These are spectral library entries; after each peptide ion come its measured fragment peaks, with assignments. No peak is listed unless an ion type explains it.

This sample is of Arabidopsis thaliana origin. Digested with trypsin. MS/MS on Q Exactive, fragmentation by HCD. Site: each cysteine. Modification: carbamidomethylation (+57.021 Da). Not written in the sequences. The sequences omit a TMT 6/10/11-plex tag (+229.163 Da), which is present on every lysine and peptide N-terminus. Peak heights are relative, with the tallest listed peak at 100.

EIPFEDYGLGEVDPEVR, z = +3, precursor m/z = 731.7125
m/z: 120.082; y: 11; label: immonium F
m/z: 136.077; y: 89; label: immonium Y
m/z: 143.120; y: 7; label: int(GL-CO)
m/z: 171.115; y: 6; label: int(GL)
m/z: 175.121; y: 18; label: y1
m/z: 187.074; y: 7; label: int(GE)
m/z: 227.106; y: 7; label: int(PE)
m/z: 230.173; y: 25; label: intact tag
m/z: 274.191; y: 25; label: y2
m/z: 359.218; y: 23; label: b1
m/z: 444.309; y: 9; label: a2
m/z: 472.303; y: 59; label: b2
m/z: 483.264; y: 8; label: y4-NH3
m/z: 489.205; y: 8; label: int(PFED)
m/z: 500.289; y: 100; label: y4
m/z: 615.317; y: 8; label: y5
m/z: 714.387; y: 10; label: y6
m/z: 716.428; y: 22; label: b4
m/z: 843.436; y: 6; label: y7
m/z: 845.471; y: 12; label: b5
m/z: 900.454; y: 35; label: y8
m/z: 960.500; y: 58; label: b6
m/z: 1070.560; y: 8; label: y10
m/z: 1123.567; y: 6; label: b7
m/z: 1180.588; y: 20; label: b8
How sure: 99%

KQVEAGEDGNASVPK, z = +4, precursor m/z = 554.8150
m/z: 172.070; y: 3; label: int(GN)
m/z: 230.169; y: 16; label: intact tag
m/z: 237.166; y: 28; label: y2++
m/z: 376.274; y: 20; label: y1
m/z: 407.779; y: 6; label: b3++
m/z: 472.301; y: 20; label: b4++
m/z: 473.326; y: 100; label: y2
m/z: 507.819; y: 16; label: b5++
m/z: 536.329; y: 15; label: b6++
m/z: 572.394; y: 3; label: y3
m/z: 600.850; y: 23; label: b7++
m/z: 649.358; y: 6; label: b8-H2O++
m/z: 658.363; y: 34; label: b8++
m/z: 686.874; y: 33; label: b9++
m/z: 734.887; y: 4; label: b10-H2O++
m/z: 735.387; y: 5; label: b10-NH3++
m/z: 743.895; y: 35; label: b10++
m/z: 779.412; y: 7; label: b11++
m/z: 813.924; y: 18; label: b12-H2O++
m/z: 822.925; y: 2; label: b12++
m/z: 943.592; y: 3; label: b4
How sure: 99%

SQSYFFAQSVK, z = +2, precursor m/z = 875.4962
m/z: 120.083; y: 18; label: immonium F
m/z: 136.078; y: 23; label: immonium Y
m/z: 230.174; y: 100; label: intact tag
m/z: 376.282; y: 53; label: y1
m/z: 445.265; y: 31; label: b2
m/z: 475.353; y: 18; label: y2
m/z: 562.385; y: 35; label: y3
m/z: 695.368; y: 34; label: b4
m/z: 842.439; y: 48; label: b5
m/z: 989.508; y: 37; label: b6
m/z: 1060.553; y: 19; label: b7
How sure: 99%

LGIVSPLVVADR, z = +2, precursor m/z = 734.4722
m/z: 175.122; y: 79; label: y1
m/z: 230.174; y: 100; label: intact tag
m/z: 315.264; y: 20; label: a1
m/z: 343.261; y: 31; label: b1
m/z: 400.284; y: 16; label: b2
m/z: 485.376; y: 8; label: a3
m/z: 513.366; y: 17; label: b3
m/z: 612.435; y: 15; label: b4
m/z: 699.477; y: 18; label: b5
m/z: 769.471; y: 8; label: y7
m/z: 856.513; y: 12; label: y8
m/z: 909.620; y: 16; label: b7
m/z: 955.574; y: 7; label: y9
m/z: 1008.698; y: 7; label: b8
m/z: 1125.674; y: 23; label: y11
m/z: 1293.784; y: 8; label: b11
How sure: 99%

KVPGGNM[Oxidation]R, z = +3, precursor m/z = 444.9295
m/z: 112.086; y: 9; label: immonium R-NH3
m/z: 158.091; y: 8; label: y1-NH3
m/z: 175.118; y: 26; label: y1
m/z: 230.169; y: 29; label: intact tag
m/z: 294.216; y: 19; label: b1++
m/z: 343.750; y: 13; label: b2++
m/z: 344.256; y: 6; label: b2++ 13C
m/z: 423.597; y: 100; label: precursor-CH4SO+++
m/z: 449.297; y: 8; label: b5++
m/z: 486.240; y: 4; label: y5-CH4SO
m/z: 506.319; y: 21; label: b6++
m/z: 583.291; y: 26; label: y6-CH4SO
m/z: 587.428; y: 4; label: b1
m/z: 682.361; y: 6; label: y7-CH4SO
How sure: 99%

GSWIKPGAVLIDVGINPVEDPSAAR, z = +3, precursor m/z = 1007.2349
m/z: 175.118; y: 8; label: y1
m/z: 230.169; y: 24; label: intact tag
m/z: 484.246; y: 8; label: y5-NH3
m/z: 501.276; y: 100; label: y5
m/z: 515.821; y: 21; label: b5++
m/z: 560.299; y: 8; label: b3
m/z: 592.858; y: 8; label: b7++
m/z: 616.306; y: 7; label: y6
m/z: 628.377; y: 20; label: b8++
m/z: 628.884; y: 23; label: b8++ 13C
m/z: 673.388; y: 10; label: b4
m/z: 677.915; y: 35; label: b9++
m/z: 734.452; y: 20; label: b10++
m/z: 734.956; y: 23; label: b10++ 13C
m/z: 848.508; y: 26; label: b12++
m/z: 849.011; y: 48; label: b12++ 13C
m/z: 926.556; y: 9; label: b14++
m/z: 927.057; y: 20; label: b14++ 13C
m/z: 941.470; y: 14; label: y9
m/z: 1030.637; y: 9; label: b5
m/z: 1055.498; y: 7; label: y10
m/z: 1056.518; y: 7; label: y10 13C
m/z: 1225.633; y: 8; label: y12
m/z: 1324.686; y: 7; label: y13
m/z: 1325.694; y: 9; label: y13 13C
m/z: 1439.727; y: 5; label: y14
How sure: 99%